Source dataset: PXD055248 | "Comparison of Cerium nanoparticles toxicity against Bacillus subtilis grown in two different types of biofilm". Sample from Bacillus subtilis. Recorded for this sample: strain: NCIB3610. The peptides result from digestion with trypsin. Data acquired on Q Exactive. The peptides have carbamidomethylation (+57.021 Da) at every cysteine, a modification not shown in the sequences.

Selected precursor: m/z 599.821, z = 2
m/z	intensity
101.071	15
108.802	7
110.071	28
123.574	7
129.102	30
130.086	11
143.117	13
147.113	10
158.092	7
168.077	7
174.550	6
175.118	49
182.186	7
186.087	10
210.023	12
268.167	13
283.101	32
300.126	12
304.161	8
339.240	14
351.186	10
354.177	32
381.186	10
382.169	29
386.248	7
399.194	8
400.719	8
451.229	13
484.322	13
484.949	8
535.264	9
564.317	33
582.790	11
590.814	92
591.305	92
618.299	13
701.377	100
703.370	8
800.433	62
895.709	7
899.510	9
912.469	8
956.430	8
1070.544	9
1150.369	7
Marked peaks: y1 +R at 175.118 | y2 +E at 304.161 | y3 +F at 451.229 | y4 +L at 564.317 | y5 +H at 701.377 | y5^2 at 351.186 | y6 +V at 800.433 | y6^2 at 400.719 | y7 +V at 899.510 | b2 +QG at 186.087 | b3 +N at 300.126 | b4 +V at 399.194 | b2-H2O at 168.077 | b3-NH3 at 283.101 | b4-H2O at 381.186 | b4-NH3 at 382.169 | b6-NH3 at 618.299 | a1 at 101.071 | a2 at 158.092 | precursor-H2O^2 at 590.814 | precursor-NH3^2 at 591.305 | Imm-H at 110.071
Best hit: QGNVVHLFER, firm
Modifications: none
Molecular formula: C53H83N17O15
Share of listed intensity explained: 72%
Backbone bonds with an ion: 8 of 9
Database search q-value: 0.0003
Organism: Bacillus subtilis
Measured neutral mass: 1197.627 Da
Stretches of unproven order: Q1-G2